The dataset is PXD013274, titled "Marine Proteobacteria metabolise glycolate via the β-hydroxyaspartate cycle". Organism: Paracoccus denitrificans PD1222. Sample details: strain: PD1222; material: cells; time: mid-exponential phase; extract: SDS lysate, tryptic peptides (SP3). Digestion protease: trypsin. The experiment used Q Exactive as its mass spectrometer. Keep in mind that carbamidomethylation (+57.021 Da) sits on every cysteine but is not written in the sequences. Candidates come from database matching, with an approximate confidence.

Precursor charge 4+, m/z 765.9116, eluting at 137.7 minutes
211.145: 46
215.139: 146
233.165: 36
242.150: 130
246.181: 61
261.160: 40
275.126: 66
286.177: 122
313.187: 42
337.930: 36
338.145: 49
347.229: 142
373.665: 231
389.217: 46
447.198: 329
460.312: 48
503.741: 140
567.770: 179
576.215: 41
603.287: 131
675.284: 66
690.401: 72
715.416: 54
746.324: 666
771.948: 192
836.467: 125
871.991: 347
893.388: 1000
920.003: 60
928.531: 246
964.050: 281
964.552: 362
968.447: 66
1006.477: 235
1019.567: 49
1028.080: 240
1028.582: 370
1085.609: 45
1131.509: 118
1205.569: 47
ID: HHEGDVAFIQALAELLNRNELTELTVK
Est. probability: 99%
Modified residues: none | Molecular formula: C135H218N38O43 | Precursor mass error: +4.3 ppm | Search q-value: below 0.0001 | Protein: Biotin carboxyl carrier protein of acetyl-CoA carboxylase (Pden_1272, A1B1I3) | Residues: 14-40 | Observed mass: 3059.617 Da
Peak identities: LT internal (215.139), FI-CO internal (233.165), IQ internal (242.150), y2 (246.181), FI internal (261.160), b2 (275.126), y5-H2O 2+ (286.177), IQA internal (313.187), b6 2+ (338.145), y3 (347.229), b7 2+ (373.665), FIQ internal (389.217), b8 2+ (447.198), y4 (460.312), b9 2+ (503.741), b10 2+ (567.770), b5 (576.215), b11 2+ (603.287), b6 (675.284), y6 (690.401), b7 (746.324), y13 2+ (771.948), y14 2+ (836.467), y15 2+ (871.991), b8 (893.388), y16-NH3 2+ (920.003), y16 2+ (928.531), y17 2+ (964.050), y17 2+ isotope (964.552), b9 (1006.477), y18-NH3 2+ (1019.567), y18 2+ (1028.080), y18 2+ isotope (1028.582), b11 (1205.569)